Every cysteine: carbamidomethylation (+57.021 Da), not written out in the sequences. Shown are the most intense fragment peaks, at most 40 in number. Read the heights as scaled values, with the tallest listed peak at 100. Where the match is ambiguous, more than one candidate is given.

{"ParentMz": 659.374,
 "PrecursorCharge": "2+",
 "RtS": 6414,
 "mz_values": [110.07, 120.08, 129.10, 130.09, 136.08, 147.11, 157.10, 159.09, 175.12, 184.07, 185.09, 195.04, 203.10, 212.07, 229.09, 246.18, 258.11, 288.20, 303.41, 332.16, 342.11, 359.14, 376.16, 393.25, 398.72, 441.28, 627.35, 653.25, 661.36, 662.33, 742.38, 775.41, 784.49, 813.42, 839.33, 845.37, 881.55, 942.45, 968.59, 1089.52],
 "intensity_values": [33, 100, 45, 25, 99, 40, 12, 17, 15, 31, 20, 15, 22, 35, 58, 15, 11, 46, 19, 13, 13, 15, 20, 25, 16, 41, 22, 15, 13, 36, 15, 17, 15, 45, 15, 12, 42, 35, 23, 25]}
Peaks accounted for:
imm F 120.08
y1-H2O 129.10
y9 881.55
y9 2+ 441.28
y1 147.11
y1-NH3 130.09
int(PPVV) 393.25
y10 968.59
b2 203.10
b2-H2O 185.09
y2 246.18
y8 784.49
b3-H2O 332.16
Candidates:
* TTFSPPVVAATVK (99%)
Mods: none | Chemical formula: C61H100N14O18 | Cleavages seen: 6 of 12 | Neutral mass: 1316.733 Da | Order not shown by the fragments: P6-T11

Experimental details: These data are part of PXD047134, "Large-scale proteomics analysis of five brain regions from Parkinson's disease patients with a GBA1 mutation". The sample was sourced from Homo sapiens. Conditions of this sample: material: brain tissue; clinical group: idiopathic Parkinson's disease. Digestion: trypsin. How were the spectra acquired? On Q Exactive HF, using HCD.